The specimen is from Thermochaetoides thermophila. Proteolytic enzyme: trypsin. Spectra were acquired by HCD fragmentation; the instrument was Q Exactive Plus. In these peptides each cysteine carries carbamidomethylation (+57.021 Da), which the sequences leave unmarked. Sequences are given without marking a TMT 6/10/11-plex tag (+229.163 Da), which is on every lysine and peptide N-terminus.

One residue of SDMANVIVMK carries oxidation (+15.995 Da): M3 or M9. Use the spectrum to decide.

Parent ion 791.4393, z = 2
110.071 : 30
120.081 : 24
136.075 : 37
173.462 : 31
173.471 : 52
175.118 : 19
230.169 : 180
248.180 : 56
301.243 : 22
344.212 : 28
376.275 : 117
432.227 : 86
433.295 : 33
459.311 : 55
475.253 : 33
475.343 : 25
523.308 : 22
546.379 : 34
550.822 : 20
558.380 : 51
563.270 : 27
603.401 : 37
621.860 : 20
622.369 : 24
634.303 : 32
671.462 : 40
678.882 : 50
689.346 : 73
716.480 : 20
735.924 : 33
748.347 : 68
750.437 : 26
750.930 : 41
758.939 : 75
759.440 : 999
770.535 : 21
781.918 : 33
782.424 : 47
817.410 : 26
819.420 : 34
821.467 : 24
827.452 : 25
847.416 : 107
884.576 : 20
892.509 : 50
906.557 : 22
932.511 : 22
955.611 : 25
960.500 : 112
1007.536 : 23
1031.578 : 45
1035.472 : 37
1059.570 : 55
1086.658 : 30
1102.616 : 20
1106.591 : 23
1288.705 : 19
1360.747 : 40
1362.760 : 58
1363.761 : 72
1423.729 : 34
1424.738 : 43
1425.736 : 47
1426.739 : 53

The modification resides on M9; written in full, SDMANVIVM(ox)K. The modification must be on M9, not on M3, to fit b5+ at 748.347, b6+ at 847.416 and b7+ at 960.500.

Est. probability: 0.99
Fragment ions: 376.275: y1+, 523.308: y2+, 432.227: b2+, 563.270: b3+, 634.303: b4+, 748.347: b5+, 847.416: b6+, 960.500: b7+, 1059.570: b8+, 459.311: y2-CH4SO+, 558.380: y3-CH4SO+, 671.462: y4-CH4SO+, 770.535: y5-CH4SO+, 884.576: y6-CH4SO+, 955.611: y7-CH4SO+, 1086.658: y8-CH4SO+, 819.420: a6+, 932.511: a7+, 1031.578: a8+, 759.440: parent-CH4SO++, 230.169: tag ion